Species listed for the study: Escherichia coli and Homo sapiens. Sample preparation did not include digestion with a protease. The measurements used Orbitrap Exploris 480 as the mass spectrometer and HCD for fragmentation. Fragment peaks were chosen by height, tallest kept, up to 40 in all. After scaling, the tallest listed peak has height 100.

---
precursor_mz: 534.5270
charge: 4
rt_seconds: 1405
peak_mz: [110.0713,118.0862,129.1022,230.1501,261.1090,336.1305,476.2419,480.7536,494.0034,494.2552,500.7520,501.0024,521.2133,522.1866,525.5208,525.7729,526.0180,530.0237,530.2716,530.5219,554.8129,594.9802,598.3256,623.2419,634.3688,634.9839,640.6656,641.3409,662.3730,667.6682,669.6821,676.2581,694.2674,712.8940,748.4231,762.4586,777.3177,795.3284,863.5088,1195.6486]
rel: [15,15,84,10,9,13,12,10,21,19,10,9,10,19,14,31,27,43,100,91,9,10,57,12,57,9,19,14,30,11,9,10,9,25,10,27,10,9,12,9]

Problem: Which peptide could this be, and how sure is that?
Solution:
1. QSHADTATKSGSTTKNRFVV - confident, 99%

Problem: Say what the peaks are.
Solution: 110.07 immonium H, 118.09 y1, 230.15 TK internal, 261.11 b5-H2O 2+, 336.13 b3-NH3, 480.75 y18 4+, 521.21 b5-H2O, 522.19 b5-NH3, 530.02 precursor-H2O 4+, 530.27 precursor-NH3 4+, 530.52 precursor-NH3 4+ iso1, 554.81 y10 2+, 594.98 y17 3+, 598.33 y11 2+, 623.24 b6-NH3, 634.37 y5, 640.67 y18 3+, 662.37 y12 2+, 669.68 y19 3+, 694.27 b7-NH3, 712.89 y13 2+, 748.42 y14 2+, 762.46 y6, 795.33 b8-NH3, 863.51 y7, 1195.65 y11